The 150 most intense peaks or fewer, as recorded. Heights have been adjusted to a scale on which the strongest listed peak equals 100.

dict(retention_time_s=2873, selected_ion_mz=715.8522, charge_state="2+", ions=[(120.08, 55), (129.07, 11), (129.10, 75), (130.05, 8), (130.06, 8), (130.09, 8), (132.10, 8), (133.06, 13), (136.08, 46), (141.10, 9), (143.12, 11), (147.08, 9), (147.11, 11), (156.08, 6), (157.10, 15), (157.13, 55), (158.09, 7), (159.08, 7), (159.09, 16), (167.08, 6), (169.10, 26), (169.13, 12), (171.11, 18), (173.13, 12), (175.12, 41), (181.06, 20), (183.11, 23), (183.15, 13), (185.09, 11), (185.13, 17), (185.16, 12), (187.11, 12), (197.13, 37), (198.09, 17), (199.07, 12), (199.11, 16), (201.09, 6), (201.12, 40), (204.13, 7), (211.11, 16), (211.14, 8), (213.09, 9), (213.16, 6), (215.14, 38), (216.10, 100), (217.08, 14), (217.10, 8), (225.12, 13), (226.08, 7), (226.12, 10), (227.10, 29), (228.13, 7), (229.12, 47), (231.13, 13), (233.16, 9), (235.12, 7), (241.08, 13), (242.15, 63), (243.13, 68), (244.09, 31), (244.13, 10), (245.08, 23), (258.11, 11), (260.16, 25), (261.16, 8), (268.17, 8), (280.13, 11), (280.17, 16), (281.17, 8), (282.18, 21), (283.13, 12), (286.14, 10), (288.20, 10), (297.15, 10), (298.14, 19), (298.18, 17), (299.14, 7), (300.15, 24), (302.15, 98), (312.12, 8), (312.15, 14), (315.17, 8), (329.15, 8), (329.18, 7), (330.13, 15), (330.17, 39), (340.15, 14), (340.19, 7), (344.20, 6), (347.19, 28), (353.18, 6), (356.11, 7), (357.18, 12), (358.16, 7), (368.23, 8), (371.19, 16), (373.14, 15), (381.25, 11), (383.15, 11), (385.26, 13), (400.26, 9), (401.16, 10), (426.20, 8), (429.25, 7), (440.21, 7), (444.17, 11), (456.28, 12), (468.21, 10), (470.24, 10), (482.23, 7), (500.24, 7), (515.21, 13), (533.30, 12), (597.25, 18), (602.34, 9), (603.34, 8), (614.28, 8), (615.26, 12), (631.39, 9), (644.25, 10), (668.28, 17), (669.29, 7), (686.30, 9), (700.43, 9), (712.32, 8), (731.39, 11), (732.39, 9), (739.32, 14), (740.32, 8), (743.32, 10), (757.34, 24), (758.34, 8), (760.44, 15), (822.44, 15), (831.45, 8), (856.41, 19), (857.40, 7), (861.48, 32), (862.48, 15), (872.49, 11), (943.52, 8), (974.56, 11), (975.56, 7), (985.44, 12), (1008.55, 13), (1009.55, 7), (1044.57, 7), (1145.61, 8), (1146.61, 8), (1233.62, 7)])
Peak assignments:
ion	m/z
y1	132.10
y2	260.16
y3	347.19
b2	243.13
b3	358.16
b5	615.26
b6	686.30
b7	757.34
b8	856.41
b9	985.44
y2-H2O	242.15
y3-H2O	329.18
b2-H2O	225.12
b3-H2O	340.15
b4-H2O	468.21
b5-H2O	597.25
b6-H2O	668.28
b7-H2O	739.32
a2	215.14
a3	330.17
b6-H2O isotope	669.29
b7 isotope	758.34
b8 isotope	857.40
Best match: EIDQEAAVEVSQL
Match confidence: 0.99
Alternatives: -
Mods: none; Elemental formula: C60H99N15O25; Theoretical neutral mass: 1429.6937 Da; Error: -2.7 ppm; Matched intensity: 19%; Cleavages seen: 10 of 12; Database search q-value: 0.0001; Protein: Cytochrome b-c1 complex subunit Rieske, mitochondrial (Uqcrfs1, Q9CR68); Specificity: one end was not made by the enzyme; Stretches of unproven order: E1-I2, Q4-E5

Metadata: organism=Mus musculus. The sample: material: kidney mitochondrial membranes; genotype: Ndufs4 knockout (-/-); health: Leigh syndrome model; time: age 4-5 weeks. Protease: trypsin. Instrument: Q Exactive HF (fragmentation by HCD).